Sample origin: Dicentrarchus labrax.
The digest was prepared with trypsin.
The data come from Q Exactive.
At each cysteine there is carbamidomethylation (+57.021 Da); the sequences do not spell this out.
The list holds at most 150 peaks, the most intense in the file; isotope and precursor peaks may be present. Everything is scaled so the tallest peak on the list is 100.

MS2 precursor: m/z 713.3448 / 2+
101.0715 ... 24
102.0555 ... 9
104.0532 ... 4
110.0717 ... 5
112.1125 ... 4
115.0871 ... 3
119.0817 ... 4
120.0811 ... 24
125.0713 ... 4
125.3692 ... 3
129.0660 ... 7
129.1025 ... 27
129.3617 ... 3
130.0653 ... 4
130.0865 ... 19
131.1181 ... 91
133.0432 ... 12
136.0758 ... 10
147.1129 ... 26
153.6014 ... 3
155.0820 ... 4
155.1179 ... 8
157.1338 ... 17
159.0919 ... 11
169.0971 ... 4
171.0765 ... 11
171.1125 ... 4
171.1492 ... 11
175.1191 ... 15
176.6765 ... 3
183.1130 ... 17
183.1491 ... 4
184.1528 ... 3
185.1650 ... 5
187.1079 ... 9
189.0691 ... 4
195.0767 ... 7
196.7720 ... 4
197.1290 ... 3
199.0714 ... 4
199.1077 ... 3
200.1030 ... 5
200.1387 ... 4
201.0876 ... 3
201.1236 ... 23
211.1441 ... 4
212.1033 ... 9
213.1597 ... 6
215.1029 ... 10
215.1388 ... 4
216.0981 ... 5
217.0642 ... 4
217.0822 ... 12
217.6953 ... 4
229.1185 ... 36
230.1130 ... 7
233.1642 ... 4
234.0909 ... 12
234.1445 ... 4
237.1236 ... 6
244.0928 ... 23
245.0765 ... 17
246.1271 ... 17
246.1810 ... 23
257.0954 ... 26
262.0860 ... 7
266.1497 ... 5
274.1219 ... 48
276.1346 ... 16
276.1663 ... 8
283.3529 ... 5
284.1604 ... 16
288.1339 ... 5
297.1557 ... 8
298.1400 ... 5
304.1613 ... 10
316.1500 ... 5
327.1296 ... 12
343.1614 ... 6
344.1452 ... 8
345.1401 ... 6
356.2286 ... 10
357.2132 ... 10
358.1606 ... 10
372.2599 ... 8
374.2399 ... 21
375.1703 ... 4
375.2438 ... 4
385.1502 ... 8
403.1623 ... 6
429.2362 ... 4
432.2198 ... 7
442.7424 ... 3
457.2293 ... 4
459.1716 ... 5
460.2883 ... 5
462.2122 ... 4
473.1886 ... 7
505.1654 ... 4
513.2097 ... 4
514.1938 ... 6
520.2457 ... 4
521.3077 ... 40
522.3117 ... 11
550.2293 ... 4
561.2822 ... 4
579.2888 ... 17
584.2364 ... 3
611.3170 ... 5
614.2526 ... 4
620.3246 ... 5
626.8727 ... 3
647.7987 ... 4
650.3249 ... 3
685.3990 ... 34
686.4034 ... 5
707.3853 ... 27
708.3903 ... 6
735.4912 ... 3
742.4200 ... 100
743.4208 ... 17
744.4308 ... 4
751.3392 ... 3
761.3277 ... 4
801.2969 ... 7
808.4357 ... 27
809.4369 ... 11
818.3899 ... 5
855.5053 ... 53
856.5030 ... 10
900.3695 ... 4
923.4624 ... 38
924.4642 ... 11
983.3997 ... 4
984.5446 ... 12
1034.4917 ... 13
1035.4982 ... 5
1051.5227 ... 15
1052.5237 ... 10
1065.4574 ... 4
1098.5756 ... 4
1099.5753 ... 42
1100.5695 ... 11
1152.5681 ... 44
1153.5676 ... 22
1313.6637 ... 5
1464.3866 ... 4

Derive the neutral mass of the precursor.
Applying (m/z − 1.00728) × 2 yields 1424.675 Da.

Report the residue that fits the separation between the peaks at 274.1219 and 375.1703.
Taking the difference yields 101.0484, in agreement with threonine (T), residue mass 101.0477.

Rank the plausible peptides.
1. LCTQDTWFQVK, probability 0.99

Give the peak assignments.
b2+ (274.1219) | y9+ (1152.5681) | y4+ (521.3077) | y7+ (923.4624) | y5+ (707.3853) | y1-H2O+ (129.1025) | y6+ (808.4357) | y1+ (147.1129) | Imm-Q (101.0715) | Imm-F (120.0811) | y2+ (246.1810) | y9+ iso1 (1153.5676) | y3+ (374.2399) | y1-NH3+ (130.0865) | a2+ (246.1271) | y8+ (1051.5227) | y8-NH3+ (1034.4917) | internal TQD-H2O (327.1296) | Imm-C(cam) (133.0432) | Imm-W (159.0919) | y4+ iso1 (522.3117) | y6+ iso1 (809.4369) | y7+ iso1 (924.4642) | y3-H2O+ (356.2286) | y3-NH3+ (357.2132) | y8+ iso1 (1052.5237) | internal DTW-H2O (385.1502) | internal DTW (403.1623) | y5+ iso1 (708.3903) | internal TQD (345.1401) | y8-NH3+ iso1 (1035.4982) | internal WFQ (462.2122) | internal DTWF (550.2293) | y3+ iso1 (375.2438) | y10-H2O++ (647.7987) | b3+ (375.1703) | internal WFQV (561.2822)
Further peaks fit a co-eluting peptide: IDVNEIGPQALTR (2+, m/z 713.38): y1+ (175.1191) | b2+ (229.1185) | y2+ (276.1663) | y4+ (460.2883) | y6+ (685.3990) | y7+ (742.4200) | y8+ (855.5053) | y9+ (984.5446)